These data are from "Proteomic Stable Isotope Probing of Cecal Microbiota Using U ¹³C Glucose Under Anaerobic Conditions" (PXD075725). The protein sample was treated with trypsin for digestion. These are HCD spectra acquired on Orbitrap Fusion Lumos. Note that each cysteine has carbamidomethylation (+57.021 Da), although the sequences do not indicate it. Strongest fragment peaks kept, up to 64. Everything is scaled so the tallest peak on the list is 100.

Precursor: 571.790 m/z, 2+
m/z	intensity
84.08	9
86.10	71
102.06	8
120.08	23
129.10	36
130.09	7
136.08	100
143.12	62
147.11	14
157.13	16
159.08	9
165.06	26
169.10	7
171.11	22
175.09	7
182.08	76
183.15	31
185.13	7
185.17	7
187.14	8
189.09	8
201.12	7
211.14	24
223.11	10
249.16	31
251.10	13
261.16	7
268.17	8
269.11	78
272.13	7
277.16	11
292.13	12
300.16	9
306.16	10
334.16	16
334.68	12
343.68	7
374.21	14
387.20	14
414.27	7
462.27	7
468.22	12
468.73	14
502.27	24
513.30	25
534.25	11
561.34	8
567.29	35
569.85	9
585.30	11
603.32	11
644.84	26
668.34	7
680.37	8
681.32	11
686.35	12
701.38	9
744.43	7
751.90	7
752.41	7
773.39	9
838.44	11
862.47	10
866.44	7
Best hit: AVPIYQTTSY
Est. probability: 35%
Competing matches: another sequence or form (65%)
Peak assignments: 136.08 = imm. Y | 269.11 = y2 | 182.08 = y1 | 86.10 = imm. L/I | 143.12 = a2 | 502.27 = int PIYQ | 171.11 = b2 | 374.21 = int PIY | 251.10 = y2-H2O | 603.32 = int PIYQT | 268.17 = b3